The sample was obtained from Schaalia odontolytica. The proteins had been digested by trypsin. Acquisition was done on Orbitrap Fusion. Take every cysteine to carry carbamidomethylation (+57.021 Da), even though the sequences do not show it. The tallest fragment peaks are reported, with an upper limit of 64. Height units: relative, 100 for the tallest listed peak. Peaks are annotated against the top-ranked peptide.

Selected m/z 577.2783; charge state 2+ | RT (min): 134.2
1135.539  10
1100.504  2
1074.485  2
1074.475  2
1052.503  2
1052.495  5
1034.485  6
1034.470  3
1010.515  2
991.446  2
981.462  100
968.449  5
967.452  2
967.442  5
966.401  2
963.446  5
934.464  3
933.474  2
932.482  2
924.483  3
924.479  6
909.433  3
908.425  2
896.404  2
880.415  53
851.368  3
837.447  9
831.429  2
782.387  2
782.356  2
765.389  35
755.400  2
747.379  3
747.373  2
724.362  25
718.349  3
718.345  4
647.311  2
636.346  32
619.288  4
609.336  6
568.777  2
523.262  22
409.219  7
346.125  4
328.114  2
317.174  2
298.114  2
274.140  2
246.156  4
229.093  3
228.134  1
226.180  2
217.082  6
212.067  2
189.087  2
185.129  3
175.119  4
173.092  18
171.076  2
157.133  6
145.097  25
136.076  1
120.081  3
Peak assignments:
- y1, 175.119
- y2, 246.156
- y3, 409.219
- y4, 523.262
- y5, 636.346
- y6, 765.389
- y7, 880.415
- y8, 981.462
- y9, 1052.503
- b2, 173.092
- b3, 274.140
- y6-H2O, 747.379
- y8-H2O, 963.446
- y9-H2O, 1034.485
- a2, 145.097
- int(TD-CO), 189.087
- int(TD), 217.082
- int(LN), 228.134
- int(TDE-H2O), 328.114
- int(TDE), 346.125
- Y immonium, 136.076
First choice: TATDELNYAR [0.99]
Chemical formula: C48H76N14O19
Calculated mass: 1152.5411 Da
Error: +0.8 ppm
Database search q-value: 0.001